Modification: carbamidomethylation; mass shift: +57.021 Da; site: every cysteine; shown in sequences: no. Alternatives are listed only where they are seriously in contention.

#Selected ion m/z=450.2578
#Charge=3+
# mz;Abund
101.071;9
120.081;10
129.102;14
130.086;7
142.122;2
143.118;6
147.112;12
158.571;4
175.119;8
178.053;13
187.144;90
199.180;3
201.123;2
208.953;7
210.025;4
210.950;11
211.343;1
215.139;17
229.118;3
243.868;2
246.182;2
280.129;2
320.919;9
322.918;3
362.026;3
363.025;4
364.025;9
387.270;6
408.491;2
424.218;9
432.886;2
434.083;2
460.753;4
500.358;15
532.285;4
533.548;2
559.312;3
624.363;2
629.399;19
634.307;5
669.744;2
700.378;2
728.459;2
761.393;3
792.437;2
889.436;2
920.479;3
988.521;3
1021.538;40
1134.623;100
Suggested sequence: TLLTQFRDQVK 0.99
Modifications: none
Calculated monoisotopic mass: 1347.7510 Da
Precursor mass error: +0.4 ppm
Bonds covered: 7 of 10
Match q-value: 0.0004
Protein: Biosynthetic arginine decarboxylase (speA, Q8XCX9)
Location: 619-629
Species: Escherichia coli
Precursor neutral mass: 1347.752 Da
Order taken from the database: F6-Q9
Fragment annotation:
101.071	Imm-Q
120.081	Imm-F
129.102	y1-18
130.086	y1-17
147.112	y1
187.144	a2
215.139	b2
246.182	y2
460.753	y7^2+
559.312	y9-17^2+
624.363	y10^2+
792.437	y6
920.479	y7
1021.538	y8
1134.623	y9

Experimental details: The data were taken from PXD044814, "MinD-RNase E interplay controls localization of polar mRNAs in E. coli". Source organism: Escherichia coli. Recorded for this sample: strain: chi1488 (minicell-producing); material: minicells (cell poles); extract: anti-GFP pull-down of MS2-GFP-bound RNA, on-bead tryptic digest. Digestion enzyme: trypsin. The mass spectrometer used for acquisition was Q Exactive Plus. Where isotope peaks gave a fragment's charge, it was converted to its singly charged m/z.